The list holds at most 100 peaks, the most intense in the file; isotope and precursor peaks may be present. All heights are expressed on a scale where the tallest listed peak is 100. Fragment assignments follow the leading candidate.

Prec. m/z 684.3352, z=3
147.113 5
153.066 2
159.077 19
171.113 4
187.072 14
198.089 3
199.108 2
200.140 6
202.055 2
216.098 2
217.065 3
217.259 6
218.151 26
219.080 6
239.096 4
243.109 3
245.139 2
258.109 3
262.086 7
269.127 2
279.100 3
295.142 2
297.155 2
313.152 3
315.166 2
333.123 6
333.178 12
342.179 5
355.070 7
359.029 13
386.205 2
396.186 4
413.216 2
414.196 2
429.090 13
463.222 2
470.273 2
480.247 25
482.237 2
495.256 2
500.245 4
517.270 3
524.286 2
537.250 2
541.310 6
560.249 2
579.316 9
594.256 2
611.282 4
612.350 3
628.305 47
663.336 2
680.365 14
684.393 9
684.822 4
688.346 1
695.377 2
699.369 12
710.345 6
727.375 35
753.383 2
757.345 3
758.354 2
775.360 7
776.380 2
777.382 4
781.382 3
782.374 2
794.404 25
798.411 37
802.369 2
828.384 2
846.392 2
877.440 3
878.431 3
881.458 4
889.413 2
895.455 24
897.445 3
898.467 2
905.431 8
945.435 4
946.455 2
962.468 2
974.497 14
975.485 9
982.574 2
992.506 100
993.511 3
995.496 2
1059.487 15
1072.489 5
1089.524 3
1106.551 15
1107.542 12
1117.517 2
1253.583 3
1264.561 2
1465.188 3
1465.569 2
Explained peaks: 147.113 is y1+ +K, 218.151 is y2+ +A, 333.178 is y3+ +D, 480.247 is y4+ +F, 579.316 is y5+ +V, 680.365 is y6+ +T, 794.404 is y7+ +N, 895.455 is y8+ +T, 992.506 is y9+ +P, 1106.551 is y10+ +N, 1253.583 is y11+ +M[+15.9949], 776.380 is y14++ +QVA, 897.445 is y16++ +KN, 187.072 is b2+ +DA, 258.109 is b3+ +A, 386.205 is b4+ +K, 500.245 is b5+ +N, 628.305 is b6+ +Q, 727.375 is b7+ +V, 798.411 is b8+ +A, 1059.487 is b10+ +M[+15.9949]N, 200.140 is y2-H2O+, 315.166 is y3-H2O+, 463.222 is y4-NH3+, 663.336 is y6-NH3+, 777.382 is y7-NH3+, 877.440 is y8-H2O+, 878.431 is y8-NH3+, 974.497 is y9-H2O+, 975.485 is y9-NH3+, 1089.524 is y10-NH3+, 482.237 is b5-H2O+, 611.282 is b6-NH3+, 710.345 is b7-NH3+, 781.382 is b8-NH3+, 995.496 is b10-CH4SO+, 159.077 is a2+, 171.113 is int(VA), 198.089 is int(TN-H2O), 199.108 is int(PT), 216.098 is int(TN), 219.080 is int(AM[+15.9949]), 243.109 is int(NQ), 262.086 is int(M[+15.9949]N), 295.142 is int(NPT-H2O), 313.152 is int(NPT), 333.123 is int(AM[+15.9949]N), 342.179 is int(NQV), 413.216 is int(NQVA), 470.273 is int(KNQV), 993.511 is y9+ M+1
Likeliest peptide: DAAKNQVAM[+15.9949]NPTNTVFDAK (99%)
Molecular formula: C86H139N25O31S | Mass error: +2.3 ppm | Bond coverage: 17 of 18 | From protein: Heat shock cognate 71 kDa protein (HSPA8, P11142) | Residues: 53-71 | Taxon: Homo sapiens | Neutral mass: 2049.984 Da

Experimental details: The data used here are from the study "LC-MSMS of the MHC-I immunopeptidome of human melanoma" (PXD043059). Source organism: Homo sapiens. Tissue or cell lysis in CHAPS buffer, MHC I immunoprecipitation with W6/32 antibody beads, acid elution, C18 stage-tip peptide isolation; nanoLC-MS/MS on Orbitrap (Q Exactive HF / HF-X), positive mode, data-dependent acquisition. Data were acquired on peptides that had not been treated with a protease.